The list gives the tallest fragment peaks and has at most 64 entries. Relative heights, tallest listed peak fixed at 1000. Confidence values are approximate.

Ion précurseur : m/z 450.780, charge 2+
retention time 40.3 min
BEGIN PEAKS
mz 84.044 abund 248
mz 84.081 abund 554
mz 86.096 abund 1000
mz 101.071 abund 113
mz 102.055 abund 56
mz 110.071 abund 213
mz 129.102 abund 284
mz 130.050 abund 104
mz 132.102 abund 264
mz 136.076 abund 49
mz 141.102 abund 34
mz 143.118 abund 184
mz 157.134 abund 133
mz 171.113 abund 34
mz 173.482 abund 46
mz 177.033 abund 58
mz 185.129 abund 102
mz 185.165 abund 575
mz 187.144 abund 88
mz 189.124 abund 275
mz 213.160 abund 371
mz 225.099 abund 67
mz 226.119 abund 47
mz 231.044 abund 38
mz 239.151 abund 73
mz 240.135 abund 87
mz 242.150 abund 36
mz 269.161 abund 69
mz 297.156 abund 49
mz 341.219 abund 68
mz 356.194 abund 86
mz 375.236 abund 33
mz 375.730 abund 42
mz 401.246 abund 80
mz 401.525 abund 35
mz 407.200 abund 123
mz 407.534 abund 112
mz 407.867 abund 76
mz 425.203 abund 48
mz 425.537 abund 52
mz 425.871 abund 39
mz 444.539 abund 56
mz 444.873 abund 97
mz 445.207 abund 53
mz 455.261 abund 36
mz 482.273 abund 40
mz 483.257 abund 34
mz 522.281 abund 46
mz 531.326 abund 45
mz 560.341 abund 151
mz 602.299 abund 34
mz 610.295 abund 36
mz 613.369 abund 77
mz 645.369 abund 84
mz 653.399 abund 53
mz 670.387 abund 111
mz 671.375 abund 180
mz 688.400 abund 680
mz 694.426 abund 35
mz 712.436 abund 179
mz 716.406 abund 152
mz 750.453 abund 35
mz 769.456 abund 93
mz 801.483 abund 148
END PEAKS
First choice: VLQKGSVGL
How sure: very high
Modified residues: none | Formula: C40H73N11O12 | Bond coverage: 6 of 8 | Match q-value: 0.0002 | Organism: Homo sapiens
Labelled peaks: 86.096 is Imm-L/I | 688.400 is y7 | 185.165 is a2 | 84.081 is Imm-K-NH3 | 213.160 is b2 | 189.124 is y2 | 132.102 is y1 | 84.044 is Imm-Q-NH3 | 671.375 is y7-NH3 | 712.436 is b7 | 560.341 is y6 | 801.483 is y8 | 101.071 is Imm-Q | 670.387 is y7-H2O | 769.456 is b8 | 401.246 is y8²⁺ | 613.369 is b6 | 341.219 is b3 | 242.150 is LQ internal | 694.426 is b7-H2O | 171.113 is y2-H2O
Apparently also in the isolation window: ALANGVSRI (2+), giving 185.129 is b2 | 375.236 is y3 | 531.326 is y5 | 645.369 is y6 | 716.406 is y7

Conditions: Taxonomy: Homo sapiens. Conditions of this sample: run type: fraction series; strain: SK-N-MC expressing HLA-A*02:01; material: cells; health: Ewing sarcoma; treatment: interferon gamma; dose: 100 IU/mL; time: 24 h; extract: HLA class I peptides (bb7.2 immunoprecipitation); fraction: 5. Enzyme field: none; sample not digested. Which instrument and fragmentation? Orbitrap Fusion and HCD.